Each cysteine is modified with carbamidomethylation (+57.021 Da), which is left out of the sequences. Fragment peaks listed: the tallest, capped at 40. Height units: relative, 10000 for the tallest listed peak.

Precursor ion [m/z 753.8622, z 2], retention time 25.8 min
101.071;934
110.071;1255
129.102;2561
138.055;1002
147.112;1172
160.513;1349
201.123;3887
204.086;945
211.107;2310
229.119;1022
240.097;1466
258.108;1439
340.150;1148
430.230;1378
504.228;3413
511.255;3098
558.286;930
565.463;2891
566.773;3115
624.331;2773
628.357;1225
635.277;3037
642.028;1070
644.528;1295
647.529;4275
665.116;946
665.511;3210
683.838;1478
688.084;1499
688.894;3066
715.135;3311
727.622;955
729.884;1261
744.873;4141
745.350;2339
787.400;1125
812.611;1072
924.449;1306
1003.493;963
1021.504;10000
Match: EVEQPHTQQGPEK
Chance of being right: 99%
Not ruled out: none in contention
Theoretical neutral mass: 1505.7110 Da
Precursor mass error: -0.8 ppm
Bond coverage: 7 of 12
Neutral mass: 1505.710 Da
Fragment matches: y1 at 147.112, y4 at 430.230, y5 at 558.286, y7 at 787.400, y8 at 924.449, y9 at 1021.504, y9²⁺ at 511.255, b2 at 229.119, y1-H2O at 129.102, y9-H2O at 1003.493, y10-NH3²⁺ at 566.773, b2-H2O at 211.107, b3-H2O at 340.150, a2 at 201.123, precursor-NH3²⁺ at 745.350, internal EQ-H2O at 240.097, internal EQ at 258.108, imm(Q) at 101.071, imm(H) at 110.071

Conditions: Derived from Homo sapiens. The sample: material: ejaculated spermatozoa. The protease used was trypsin. Fragmented by HCD.